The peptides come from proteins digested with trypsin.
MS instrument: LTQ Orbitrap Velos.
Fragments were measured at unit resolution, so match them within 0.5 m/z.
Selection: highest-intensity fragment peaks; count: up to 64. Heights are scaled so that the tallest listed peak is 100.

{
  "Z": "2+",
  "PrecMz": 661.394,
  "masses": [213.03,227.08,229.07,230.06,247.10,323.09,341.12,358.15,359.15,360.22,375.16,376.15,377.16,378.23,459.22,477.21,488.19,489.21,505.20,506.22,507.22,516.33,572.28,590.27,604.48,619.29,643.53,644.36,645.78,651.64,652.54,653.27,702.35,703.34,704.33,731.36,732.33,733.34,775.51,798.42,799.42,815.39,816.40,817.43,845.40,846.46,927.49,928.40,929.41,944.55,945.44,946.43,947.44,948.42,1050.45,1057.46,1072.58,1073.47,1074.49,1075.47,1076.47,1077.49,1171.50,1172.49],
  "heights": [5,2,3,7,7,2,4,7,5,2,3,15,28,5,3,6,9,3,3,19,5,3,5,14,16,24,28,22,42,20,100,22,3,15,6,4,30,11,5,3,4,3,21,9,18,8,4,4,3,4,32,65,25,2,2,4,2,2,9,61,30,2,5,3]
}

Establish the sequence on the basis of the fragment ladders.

The precursor appears at m/z 661.394 with charge 2+; its neutral mass is 1320.773 Da.

y-ion ladder, read starting at the C-terminus, from H2O plus a proton (19.018):
y ion 377.16: +358.14 = a gap, not read here
y ion 506.22: +129.06 = E
y ion 619.29: +113.07 = L/I
y ion 732.33: +113.04 = L/I
y ion 845.40: +113.07 = L/I
y ion 946.43: +101.03 = T
y ion 1075.47: +129.04 = E
From the end of the y ladder to the whole peptide (MH+): 246.31 = a mass that would fit D + M, or F + V, or M(+15.99) + V

Series: b; read from: N-terminus; start: a proton (1.007):
b2 247.10: +246.09 = a mass that would fit D + M, or F + V, or M(+15.99) + V
b3 376.15: +129.05 = E
b4 477.21: +101.06 = T
b5 590.27: +113.06 = L/I
b6 703.34: +113.07 = L/I
b7 816.40: +113.06 = L/I
b8 945.44: +129.04 = E
b10 1171.50: +226.06 = a mass that would fit E + P, or L/I + L/I
Delta (MH+ - H2O - last b): 132.27 = a gap, not read here

Reading, N- to C-terminus: <246.09>ETLLLE<226.06><132.27> (unresolved stretches are given as masses). Mass does not tell L from I, so L stands for either.

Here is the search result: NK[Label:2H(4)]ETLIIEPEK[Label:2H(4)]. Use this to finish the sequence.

The gap of 246.09 is NK[Label:2H(4)], calculated 246.163.
The gap of 226.06 is PE, calculated 226.095.
The gap of 132.27 is K[Label:2H(4)], calculated 132.120.
The whole peptide comes to 1320.774 Da, against 1320.773 measured.

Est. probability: 99%
Peak identities:
377.16 y3
506.22 y4
619.29 y5
732.33 y6
845.40 y7
946.43 y8
1075.47 y9
604.48 y10^2+
247.10 b2
376.15 b3
477.21 b4
590.27 b5
703.34 b6
816.40 b7
945.44 b8
1171.50 b10
488.19 y4-H2O
1057.46 y9-H2O
229.07 b2-H2O
230.06 b2-NH3
358.15 b3-H2O
459.22 b4-H2O
572.28 b5-H2O
798.42 b7-H2O
799.42 b7-NH3
927.49 b8-H2O
652.54 precursor-H2O^2+
653.27 precursor-NH3^2+
378.23 y3 13C
507.22 y4 13C
704.33 b6 13C
733.34 y6 13C
817.43 b7 13C
846.46 y7 13C
947.44 y8 13C
1076.47 y9 13C
1172.49 b10 13C